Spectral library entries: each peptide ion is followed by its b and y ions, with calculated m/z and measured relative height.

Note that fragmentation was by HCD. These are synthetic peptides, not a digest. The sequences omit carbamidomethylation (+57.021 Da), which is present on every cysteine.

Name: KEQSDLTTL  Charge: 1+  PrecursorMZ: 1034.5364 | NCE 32
386.203 31 b3
473.235 23 b4
588.262 100 b5
701.346 59 b6
777.399 14 y7
802.394 58 b7
903.442 37 b8

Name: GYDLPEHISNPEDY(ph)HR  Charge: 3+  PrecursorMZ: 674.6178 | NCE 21
221.092 10 b2
278.107 1 y3^2
335.621 1 y4^2
336.119 28 b3
448.669 26 y6^2
449.203 9 b4
505.690 3 y7^2
549.206 3 y8^2
555.208 3 y3
563.762 2 b10^2
670.234 7 y4
675.298 79 b6
676.810 2 b12^2
787.325 100 y12^2
799.277 2 y5
843.867 19 y13^2
896.330 8 y6
901.381 53 y14^2
925.441 1 b8
1097.405 1 y8
1126.516 9 b10

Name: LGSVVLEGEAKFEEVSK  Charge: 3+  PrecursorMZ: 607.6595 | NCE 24
147.113 9 y1
171.113 24 b2
234.145 8 y2
258.145 12 b3
333.213 3 y3
357.213 6 b4
456.282 7 b5
469.253 5 y8^2
562.285 13 y10^2
626.806 19 y11^2
680.361 3 b13^2
683.348 61 y12^2
732.883 100 y13^2
738.367 8 y6
782.417 27 y14^2
825.933 61 y15^2
837.933 3 b16^2
854.444 79 y16^2
866.462 3 y7
937.499 3 y8
955.509 2 b10
1123.563 3 y10

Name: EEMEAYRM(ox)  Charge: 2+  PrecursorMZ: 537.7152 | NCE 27
166.053 8 y1
259.092 35 b2
322.154 23 y2
390.133 4 b3
408.673 18 y6^2
485.218 56 y3
519.176 2 b4
556.255 100 y4
685.297 71 y5
816.338 57 y6
909.377 2 b7
945.380 3 y7

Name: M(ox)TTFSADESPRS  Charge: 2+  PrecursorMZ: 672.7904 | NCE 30
106.050 1 y1
249.090 77 b2
350.138 16 b3
359.204 18 y3
446.236 24 y4
497.206 3 b4
575.278 31 y5
584.238 2 b5
655.276 11 b6
690.305 33 y6
761.342 45 y7
848.374 100 y8
995.443 73 y9
1096.491 62 y10
1197.538 9 y11

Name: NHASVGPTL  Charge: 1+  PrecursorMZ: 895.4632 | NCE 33
132.102 2 y1
252.109 100 b2
323.146 78 b3
330.202 18 y3
387.224 14 y4
410.178 53 b4
486.292 5 y5
509.247 15 b5
566.268 23 b6
573.324 3 y6
644.361 3 y7
781.420 8 y8

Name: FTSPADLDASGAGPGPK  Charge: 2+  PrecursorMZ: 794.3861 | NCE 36
147.113 2 y1
244.166 27 y2
249.123 9 b2
301.187 14 y3
398.240 90 y4
455.261 93 y5
504.245 1 b5
526.298 26 y6
583.320 49 y7
626.812 16 y14^2
670.352 65 y8
741.389 81 y9
856.416 100 y10
969.500 44 y11
1084.527 55 y12
1155.564 39 y13
1252.617 26 y14
1339.649 10 y15